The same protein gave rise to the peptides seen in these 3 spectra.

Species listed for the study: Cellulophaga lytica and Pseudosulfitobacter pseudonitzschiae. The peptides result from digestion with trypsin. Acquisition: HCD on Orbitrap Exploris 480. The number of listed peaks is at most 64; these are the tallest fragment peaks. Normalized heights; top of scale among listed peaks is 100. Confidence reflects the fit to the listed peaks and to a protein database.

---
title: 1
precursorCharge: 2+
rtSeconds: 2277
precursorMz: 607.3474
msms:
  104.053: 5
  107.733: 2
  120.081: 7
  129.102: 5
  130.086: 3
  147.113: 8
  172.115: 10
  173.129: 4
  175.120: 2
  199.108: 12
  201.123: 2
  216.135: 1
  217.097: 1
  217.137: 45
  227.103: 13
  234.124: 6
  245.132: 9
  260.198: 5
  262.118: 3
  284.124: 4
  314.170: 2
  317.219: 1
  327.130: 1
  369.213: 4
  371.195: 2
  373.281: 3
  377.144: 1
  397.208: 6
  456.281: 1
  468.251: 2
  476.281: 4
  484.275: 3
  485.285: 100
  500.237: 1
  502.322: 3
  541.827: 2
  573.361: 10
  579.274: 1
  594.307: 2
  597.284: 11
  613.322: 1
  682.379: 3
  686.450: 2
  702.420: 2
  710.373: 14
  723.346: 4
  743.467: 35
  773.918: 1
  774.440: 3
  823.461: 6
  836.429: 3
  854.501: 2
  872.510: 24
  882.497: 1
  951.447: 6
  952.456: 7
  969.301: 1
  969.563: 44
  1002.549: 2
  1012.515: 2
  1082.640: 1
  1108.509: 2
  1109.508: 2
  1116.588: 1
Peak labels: 147.11 -> y1, 260.20 -> y2, 373.28 -> y3, 502.32 -> y4, 573.36 -> y5, 686.45 -> y6, 743.47 -> y7, 872.51 -> y8, 969.56 -> y9, 485.29 -> y9++, 1082.64 -> y10, 541.83 -> y10++, 245.13 -> b2, 129.10 -> y1-H2O, 130.09 -> y1-NH3, 854.50 -> y8-H2O, 476.28 -> y9-H2O++, 217.14 -> a2, 199.11 -> internal-PE-CO, 227.10 -> internal-PE, 284.12 -> internal-PEG, 314.17 -> internal-IAE, 371.20 -> internal-EGIA, 397.21 -> internal-LPEG, 104.05 -> Imm-M
Candidate: MLPEGIAEIIK, 99%

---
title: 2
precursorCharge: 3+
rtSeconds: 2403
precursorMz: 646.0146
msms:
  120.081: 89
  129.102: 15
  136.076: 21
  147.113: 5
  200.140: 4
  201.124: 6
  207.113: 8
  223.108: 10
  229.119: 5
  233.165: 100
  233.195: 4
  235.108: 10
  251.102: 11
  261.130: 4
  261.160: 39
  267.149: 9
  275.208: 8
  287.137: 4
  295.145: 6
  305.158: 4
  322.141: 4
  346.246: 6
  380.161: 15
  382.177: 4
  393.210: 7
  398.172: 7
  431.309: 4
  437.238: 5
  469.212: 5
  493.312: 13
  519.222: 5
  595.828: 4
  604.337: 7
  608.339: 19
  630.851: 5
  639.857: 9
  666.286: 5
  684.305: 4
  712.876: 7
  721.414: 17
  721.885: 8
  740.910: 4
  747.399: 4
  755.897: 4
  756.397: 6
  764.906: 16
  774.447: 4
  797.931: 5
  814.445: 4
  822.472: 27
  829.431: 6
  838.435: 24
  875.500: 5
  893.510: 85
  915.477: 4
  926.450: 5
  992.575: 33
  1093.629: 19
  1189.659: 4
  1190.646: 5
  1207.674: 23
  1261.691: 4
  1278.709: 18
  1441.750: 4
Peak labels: 147.11 -> y1, 275.21 -> y2, 346.25 -> y3, 493.31 -> y4, 608.34 -> y5, 822.47 -> y7, 893.51 -> y8, 992.58 -> y9, 1093.63 -> y10, 1207.67 -> y11, 604.34 -> y11++, 1278.71 -> y12, 639.86 -> y12++, 1441.75 -> y13, 764.91 -> y14++, 838.44 -> y15++, 261.16 -> b2, 129.10 -> y1-H2O, 875.50 -> y8-H2O, 1189.66 -> y11-H2O, 1190.65 -> y11-NH3, 595.83 -> y11-NH3++, 1261.69 -> y12-NH3, 630.85 -> y12-H2O++, 712.88 -> y13-NH3++, 755.90 -> y14-H2O++, 756.40 -> y14-NH3++, 829.43 -> y15-H2O++, 926.45 -> b8-H2O, 233.17 -> a2, 200.14 -> internal-AK, 201.12 -> internal-TV, 207.11 -> internal-FS-CO, 223.11 -> internal-SY-CO, 229.12 -> internal-ID, 235.11 -> internal-FS, 251.10 -> internal-SY, 267.15 -> internal-FF-CO, 287.14 -> internal-ANT, 295.15 -> internal-FF, 322.14 -> internal-SYA, 380.16 -> internal-FSY-H2O, 382.18 -> internal-FFS, 398.17 -> internal-FSY, 469.21 -> internal-FSYA, 120.08 -> Imm-F, 136.08 -> Imm-Y
Candidate: LFFSYANTVATIDFAKK, 99%

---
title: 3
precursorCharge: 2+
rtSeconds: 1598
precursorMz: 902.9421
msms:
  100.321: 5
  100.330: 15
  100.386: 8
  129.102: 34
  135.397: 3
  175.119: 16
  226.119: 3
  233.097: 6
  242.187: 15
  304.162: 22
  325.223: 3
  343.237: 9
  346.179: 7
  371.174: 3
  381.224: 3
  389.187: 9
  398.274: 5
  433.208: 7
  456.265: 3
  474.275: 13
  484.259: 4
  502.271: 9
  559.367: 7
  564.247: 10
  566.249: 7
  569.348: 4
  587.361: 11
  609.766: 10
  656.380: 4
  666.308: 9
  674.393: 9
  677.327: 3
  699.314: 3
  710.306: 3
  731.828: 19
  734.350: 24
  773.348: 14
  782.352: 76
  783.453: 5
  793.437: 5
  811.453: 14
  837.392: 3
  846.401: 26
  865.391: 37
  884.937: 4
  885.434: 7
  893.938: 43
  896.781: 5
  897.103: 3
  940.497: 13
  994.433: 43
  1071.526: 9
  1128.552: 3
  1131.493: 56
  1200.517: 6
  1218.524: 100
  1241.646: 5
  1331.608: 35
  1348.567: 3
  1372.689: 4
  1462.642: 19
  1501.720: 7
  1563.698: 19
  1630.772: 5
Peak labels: 175.12 -> y1, 304.16 -> y2, 433.21 -> y3, 564.25 -> y4, 677.33 -> y5, 734.35 -> y6, 865.39 -> y7, 994.43 -> y8, 1131.49 -> y9, 566.25 -> y9++, 1218.52 -> y10, 609.77 -> y10++, 1331.61 -> y11, 666.31 -> y11++, 1462.64 -> y12, 731.83 -> y12++, 1563.70 -> y13, 782.35 -> y13++, 846.40 -> y14++, 242.19 -> b2, 343.24 -> b3, 474.28 -> b4, 587.36 -> b5, 674.39 -> b6, 811.45 -> b7, 940.50 -> b8, 1071.53 -> b9, 1128.55 -> b10, 1241.65 -> b11, 1372.69 -> b12, 1501.72 -> b13, 1630.77 -> b14, 1200.52 -> y10-H2O, 773.35 -> y13-H2O++, 837.39 -> y14-H2O++, 325.22 -> b3-H2O, 456.27 -> b4-H2O, 569.35 -> b5-H2O, 656.38 -> b6-H2O, 793.44 -> b7-H2O, 559.37 -> a5, 783.45 -> a7, 893.94 -> precursor-H2O++, 233.10 -> internal-TM, 346.18 -> internal-TML
Candidate: LKTMLSHEMGLMEER, 99%

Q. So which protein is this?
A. Nicotinamide mononucleotide adenylyltransferase (Celly_2735, F0RAI9, Cellulophaga lytica).

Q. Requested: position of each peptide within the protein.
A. LKTMLSHEMGLMEER (87-101), LFFSYANTVATIDFAKK (111-127), MLPEGIAEIIK (459-469).

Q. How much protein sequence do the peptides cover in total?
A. A total of 43 of 481 residues (9%).